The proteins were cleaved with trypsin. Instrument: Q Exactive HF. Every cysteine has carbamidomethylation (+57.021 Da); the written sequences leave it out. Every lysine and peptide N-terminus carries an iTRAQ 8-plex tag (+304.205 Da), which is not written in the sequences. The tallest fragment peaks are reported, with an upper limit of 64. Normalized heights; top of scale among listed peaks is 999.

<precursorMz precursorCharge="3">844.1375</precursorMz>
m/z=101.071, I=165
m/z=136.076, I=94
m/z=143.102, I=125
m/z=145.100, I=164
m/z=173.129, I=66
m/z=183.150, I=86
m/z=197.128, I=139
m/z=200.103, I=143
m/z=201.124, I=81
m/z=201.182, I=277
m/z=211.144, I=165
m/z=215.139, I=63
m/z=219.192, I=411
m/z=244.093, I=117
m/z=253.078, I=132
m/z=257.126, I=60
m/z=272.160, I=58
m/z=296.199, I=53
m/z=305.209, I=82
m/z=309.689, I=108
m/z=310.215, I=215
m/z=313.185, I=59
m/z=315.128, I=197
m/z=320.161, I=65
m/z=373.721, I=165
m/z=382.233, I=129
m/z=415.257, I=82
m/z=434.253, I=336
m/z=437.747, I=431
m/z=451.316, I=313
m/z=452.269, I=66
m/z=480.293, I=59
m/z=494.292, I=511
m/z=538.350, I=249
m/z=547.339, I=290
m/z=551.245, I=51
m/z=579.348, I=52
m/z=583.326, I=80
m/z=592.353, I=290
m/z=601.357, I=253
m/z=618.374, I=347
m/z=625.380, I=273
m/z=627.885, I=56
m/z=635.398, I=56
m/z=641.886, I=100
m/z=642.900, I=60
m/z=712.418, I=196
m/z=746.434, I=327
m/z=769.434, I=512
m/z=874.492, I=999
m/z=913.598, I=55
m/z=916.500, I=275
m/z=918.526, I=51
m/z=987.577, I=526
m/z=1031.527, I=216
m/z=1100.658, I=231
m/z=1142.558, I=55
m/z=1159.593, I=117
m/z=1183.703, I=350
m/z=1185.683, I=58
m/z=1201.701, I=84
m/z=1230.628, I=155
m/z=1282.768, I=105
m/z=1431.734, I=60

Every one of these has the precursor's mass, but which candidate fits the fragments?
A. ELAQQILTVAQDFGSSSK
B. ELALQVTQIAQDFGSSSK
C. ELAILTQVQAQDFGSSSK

Answer: A
Matched b and y ions stand at 17 for A, 12 for B and 12 for C.

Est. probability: 0.99
Peak labels: 101.071 = immonium Q, 173.129 = int(TV-28), 197.128 = int(LT-18), 200.103 = int(AQ), 201.124 = int(TV), 215.139 = int(LT), 244.093 = int(QD), 257.126 = int(QQ), 272.160 = int(TVA), 313.185 = int(LAQ), 315.128 = int(AQD), 434.253 = b1, 451.316 = y1, 538.350 = y2, 547.339 = b2, 618.374 = b3, 625.380 = y3, 712.418 = y4, 746.434 = b4, 769.434 = y5, 874.492 = b5, 916.500 = y6, 987.577 = b6, 1031.527 = y7, 1100.658 = b7, 1142.558 = y8-17, 1159.593 = y8, 1183.703 = b8-18, 1201.701 = b8, 1230.628 = y9, 1282.768 = b9-18